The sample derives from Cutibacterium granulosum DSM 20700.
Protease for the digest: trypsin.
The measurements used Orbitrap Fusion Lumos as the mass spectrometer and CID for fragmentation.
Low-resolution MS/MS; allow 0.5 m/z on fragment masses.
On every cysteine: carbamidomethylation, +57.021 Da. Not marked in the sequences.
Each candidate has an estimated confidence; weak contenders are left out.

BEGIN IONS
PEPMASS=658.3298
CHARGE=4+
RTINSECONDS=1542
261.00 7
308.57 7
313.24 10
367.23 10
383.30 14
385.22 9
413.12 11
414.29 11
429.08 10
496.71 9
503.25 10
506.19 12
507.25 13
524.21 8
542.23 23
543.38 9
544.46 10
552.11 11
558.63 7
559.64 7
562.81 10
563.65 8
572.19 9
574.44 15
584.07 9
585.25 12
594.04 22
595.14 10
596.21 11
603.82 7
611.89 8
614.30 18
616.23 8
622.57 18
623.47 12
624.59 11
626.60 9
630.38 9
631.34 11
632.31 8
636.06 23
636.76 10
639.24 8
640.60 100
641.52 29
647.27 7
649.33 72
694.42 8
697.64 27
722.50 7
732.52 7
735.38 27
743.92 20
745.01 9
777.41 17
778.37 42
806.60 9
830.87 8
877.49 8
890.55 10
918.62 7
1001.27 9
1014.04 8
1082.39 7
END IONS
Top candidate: AAASQLPPHSHGTIHM[Oxidation]TVFSPASNR
Confidence in the match: 98%
Alternatives: none
Mods: oxidation on M16; Intensity explained: 17%; Source protein: Uncharacterized protein (H641_05128, U1GJ41); Protein positions: 335-359; Observed mass: 2629.290 Da
Peak annotations:
| m/z | ion |
|---|---|
| 429.08 | b5 or y4-H2O |
| 524.21 | b6-H2O |
| 542.23 | b6 |
| 543.38 | b6 iso1 |
| 544.46 | y5 |
| 614.30 | y6-NH3 |
| 631.34 | y6 |
| 639.24 | b7 |
| 778.37 | y7 |
| 806.60 | y22+++ |
| 877.49 | y8 |